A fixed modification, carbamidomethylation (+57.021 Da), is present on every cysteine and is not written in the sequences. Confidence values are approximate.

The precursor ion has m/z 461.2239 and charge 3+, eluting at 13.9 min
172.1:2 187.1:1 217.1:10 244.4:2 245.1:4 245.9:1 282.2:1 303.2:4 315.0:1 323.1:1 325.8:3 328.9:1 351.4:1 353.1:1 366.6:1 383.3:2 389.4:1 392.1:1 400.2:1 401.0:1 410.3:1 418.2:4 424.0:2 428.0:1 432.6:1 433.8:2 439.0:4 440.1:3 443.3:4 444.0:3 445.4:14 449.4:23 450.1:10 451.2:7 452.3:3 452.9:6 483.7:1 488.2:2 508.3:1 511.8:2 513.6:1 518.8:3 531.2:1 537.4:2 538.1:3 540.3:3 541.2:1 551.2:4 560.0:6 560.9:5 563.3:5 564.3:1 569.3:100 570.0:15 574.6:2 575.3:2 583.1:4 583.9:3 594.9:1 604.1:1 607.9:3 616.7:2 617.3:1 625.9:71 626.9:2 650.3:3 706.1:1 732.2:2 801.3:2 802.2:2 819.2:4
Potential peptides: {"MIDRESSLM[Oxidation]QR": "99%"}
Precursor error: +0.7 ppm | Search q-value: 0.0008 | From protein: Nucleic acid-binding protein (C8U37_101108, A0A2T5IR17) | Precursor neutral mass: 1380.650 Da | Order not fixed by the main ion series: R4-S6, Q10-R11
Annotated peaks:
- y_2+, 303.2
- y_3+, 450.1
- y_4+, 563.3
- y_5+, 650.3
- y_5++, 325.8
- y_8++, 511.8
- y_9++, 569.3
- y_10++, 625.9
- b_2+, 245.1
- b_9++, 540.3
- b_7-H2O+, 801.3
- a_2+, 217.1
- a_4+, 488.2
- y_4+ 13C, 564.3

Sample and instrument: Organism: Trichococcus patagoniensis. Enzyme used for proteolysis: trypsin. Setup: LTQ Orbitrap, CID. Low-resolution MS/MS; allow 0.5 m/z on fragment masses.